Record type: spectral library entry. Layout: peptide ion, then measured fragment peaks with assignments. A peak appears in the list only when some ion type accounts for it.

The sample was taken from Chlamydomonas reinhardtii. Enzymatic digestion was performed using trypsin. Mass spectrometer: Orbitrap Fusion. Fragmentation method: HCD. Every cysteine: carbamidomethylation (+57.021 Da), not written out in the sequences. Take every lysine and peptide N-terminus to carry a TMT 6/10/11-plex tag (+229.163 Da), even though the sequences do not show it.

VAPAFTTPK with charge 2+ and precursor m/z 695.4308
141.103	2	int. AP-CO
169.098	4	int. AP
230.171	47	cleaved tag
240.134	2	int. APA
301.244	31	a1
316.166	3	int. PAF
329.239	71	b1
372.282	14	a2
376.277	9	y1
387.203	1	int. APAF
400.277	98	b2
473.330	100	y2
495.796	3	y7++
497.330	3	b3
518.260	2	int. PAFTT
531.314	4	y8++
540.372	3	a4
556.366	2	y3-H2O
568.368	13	b4
574.378	20	y3
675.427	21	y4
686.428	8	p-H2O++
687.442	5	a5
715.436	12	b5
816.484	10	b6
822.496	12	y5
889.538	2	a7
893.534	6	y6
899.524	4	b7-H2O
917.535	15	b7
972.570	2	y7-H2O
990.586	56	y7
1061.624	25	y8
Reliability: 99%

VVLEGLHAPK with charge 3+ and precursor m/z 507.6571
110.071	47	H immonium
181.109	3	int. HA-CO
209.104	10	int. HA
230.170	7	cleaved tag
237.168	2	y2++
301.244	1	a1
308.172	2	int. GLH
329.239	4	b1
341.216	8	y4++
376.276	15	y1
426.270	2	y6++
428.307	6	b2
473.329	100	y2
480.297	1	b7-H2O++
489.303	28	b7++
501.655	2	p-H2O+++
524.822	9	b8++
526.359	2	y3-H2O
541.391	7	b3
544.367	31	y3
642.440	1	a4
670.437	10	b4
681.425	5	y4
727.457	48	b5
812.546	16	a6
840.541	70	b6
977.599	2	b7
Reliability: 99%